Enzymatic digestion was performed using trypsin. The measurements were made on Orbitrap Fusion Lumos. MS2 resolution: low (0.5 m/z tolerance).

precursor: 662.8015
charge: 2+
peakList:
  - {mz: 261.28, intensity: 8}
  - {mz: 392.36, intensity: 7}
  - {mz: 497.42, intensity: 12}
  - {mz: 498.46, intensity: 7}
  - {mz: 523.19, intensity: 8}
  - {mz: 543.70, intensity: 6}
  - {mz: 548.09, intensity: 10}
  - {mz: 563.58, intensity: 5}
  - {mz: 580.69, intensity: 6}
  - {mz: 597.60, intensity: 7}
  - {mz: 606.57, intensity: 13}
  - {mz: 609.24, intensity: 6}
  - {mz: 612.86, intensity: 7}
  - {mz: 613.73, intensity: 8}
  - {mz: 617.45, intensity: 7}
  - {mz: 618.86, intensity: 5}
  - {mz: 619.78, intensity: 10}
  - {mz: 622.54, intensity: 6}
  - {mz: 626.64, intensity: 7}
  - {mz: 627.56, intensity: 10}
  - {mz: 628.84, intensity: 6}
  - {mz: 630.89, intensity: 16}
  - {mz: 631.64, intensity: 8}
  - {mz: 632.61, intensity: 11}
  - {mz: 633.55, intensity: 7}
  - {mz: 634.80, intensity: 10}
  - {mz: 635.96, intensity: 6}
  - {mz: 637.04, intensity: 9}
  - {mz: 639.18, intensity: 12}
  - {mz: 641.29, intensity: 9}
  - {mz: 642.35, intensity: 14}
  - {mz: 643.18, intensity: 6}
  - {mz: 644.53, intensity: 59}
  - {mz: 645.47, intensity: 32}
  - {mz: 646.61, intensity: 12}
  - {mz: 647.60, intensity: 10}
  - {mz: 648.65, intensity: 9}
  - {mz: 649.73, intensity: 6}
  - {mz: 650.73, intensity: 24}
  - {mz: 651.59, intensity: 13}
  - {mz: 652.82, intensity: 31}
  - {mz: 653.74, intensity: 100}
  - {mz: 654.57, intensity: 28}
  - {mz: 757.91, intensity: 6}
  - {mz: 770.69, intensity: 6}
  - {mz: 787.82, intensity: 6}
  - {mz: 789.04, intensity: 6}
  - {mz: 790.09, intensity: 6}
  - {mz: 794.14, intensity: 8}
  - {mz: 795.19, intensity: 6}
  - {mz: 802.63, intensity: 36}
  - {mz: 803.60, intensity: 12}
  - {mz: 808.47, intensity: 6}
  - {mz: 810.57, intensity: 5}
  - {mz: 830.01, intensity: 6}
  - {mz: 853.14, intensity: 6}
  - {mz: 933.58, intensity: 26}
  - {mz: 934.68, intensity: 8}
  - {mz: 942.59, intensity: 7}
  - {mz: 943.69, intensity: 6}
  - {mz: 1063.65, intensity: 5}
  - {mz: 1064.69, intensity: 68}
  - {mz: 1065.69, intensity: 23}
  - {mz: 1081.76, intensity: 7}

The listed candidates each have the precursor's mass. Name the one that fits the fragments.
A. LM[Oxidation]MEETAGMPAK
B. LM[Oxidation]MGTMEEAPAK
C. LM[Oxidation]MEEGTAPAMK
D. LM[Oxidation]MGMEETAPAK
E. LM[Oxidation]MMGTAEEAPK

Answer: E
How many b and y ions does each candidate match? 6 for A, 7 for B, 7 for C, 6 for D and 10 for E.

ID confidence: very likely
Matched peaks: 261.28: b2 | 392.36: b3 | 523.19: b4 | 606.57: y11^2 | 627.56: y6-17 | 644.53: y6 | 645.47: y6 isotope | 653.74: precursor-18^2 | 802.63: y8 | 803.60: y8 isotope | 933.58: y9 | 934.68: y9 isotope | 1063.65: b10-18 | 1064.69: y10 | 1065.69: y10 isotope | 1081.76: b10